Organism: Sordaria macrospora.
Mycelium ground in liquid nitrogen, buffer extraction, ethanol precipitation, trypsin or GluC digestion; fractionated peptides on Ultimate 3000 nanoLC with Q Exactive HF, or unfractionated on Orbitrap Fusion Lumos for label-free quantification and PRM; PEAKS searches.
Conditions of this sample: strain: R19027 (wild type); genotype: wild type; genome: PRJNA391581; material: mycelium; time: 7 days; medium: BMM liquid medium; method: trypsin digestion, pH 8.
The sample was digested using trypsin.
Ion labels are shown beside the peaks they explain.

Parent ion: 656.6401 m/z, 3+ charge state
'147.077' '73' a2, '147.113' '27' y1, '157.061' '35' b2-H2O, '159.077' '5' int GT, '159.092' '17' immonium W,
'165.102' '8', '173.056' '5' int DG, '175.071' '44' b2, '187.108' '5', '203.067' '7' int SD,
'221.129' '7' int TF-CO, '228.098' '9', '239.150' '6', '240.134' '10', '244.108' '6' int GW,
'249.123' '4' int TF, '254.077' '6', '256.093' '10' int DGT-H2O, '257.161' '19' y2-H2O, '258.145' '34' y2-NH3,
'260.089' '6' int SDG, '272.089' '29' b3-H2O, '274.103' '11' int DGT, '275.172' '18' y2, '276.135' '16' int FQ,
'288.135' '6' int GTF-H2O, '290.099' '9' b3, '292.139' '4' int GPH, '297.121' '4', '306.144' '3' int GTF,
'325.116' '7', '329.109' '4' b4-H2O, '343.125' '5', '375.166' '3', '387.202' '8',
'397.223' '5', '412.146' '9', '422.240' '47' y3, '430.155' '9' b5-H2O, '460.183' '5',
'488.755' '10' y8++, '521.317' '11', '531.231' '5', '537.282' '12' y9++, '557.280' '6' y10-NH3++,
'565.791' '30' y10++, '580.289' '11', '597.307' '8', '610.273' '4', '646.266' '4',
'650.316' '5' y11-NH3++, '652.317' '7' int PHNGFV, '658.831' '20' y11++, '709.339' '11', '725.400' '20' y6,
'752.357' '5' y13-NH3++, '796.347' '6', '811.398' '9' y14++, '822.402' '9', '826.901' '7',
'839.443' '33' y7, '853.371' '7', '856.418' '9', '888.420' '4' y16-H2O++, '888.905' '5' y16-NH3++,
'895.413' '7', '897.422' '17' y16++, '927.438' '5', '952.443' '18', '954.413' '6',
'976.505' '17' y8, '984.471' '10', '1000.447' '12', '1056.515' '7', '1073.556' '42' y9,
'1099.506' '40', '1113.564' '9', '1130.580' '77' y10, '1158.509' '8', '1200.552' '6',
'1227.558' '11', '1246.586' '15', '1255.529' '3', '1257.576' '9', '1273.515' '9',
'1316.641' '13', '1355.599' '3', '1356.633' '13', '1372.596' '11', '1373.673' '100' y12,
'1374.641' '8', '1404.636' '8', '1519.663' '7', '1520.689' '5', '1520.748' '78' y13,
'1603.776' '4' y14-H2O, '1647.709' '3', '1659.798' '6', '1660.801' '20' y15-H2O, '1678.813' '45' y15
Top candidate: SSDGTFGWGPHNGFVFQK
Posterior probability: 99%
Modified residues: none | Molecular formula: C91H122N24O26 | Error: +1.1 ppm | Explained intensity: 70% | Backbone bonds with an ion: 14 of 17 | Protein's organism: Sordaria macrospora | Order not shown by the fragments: G13-V15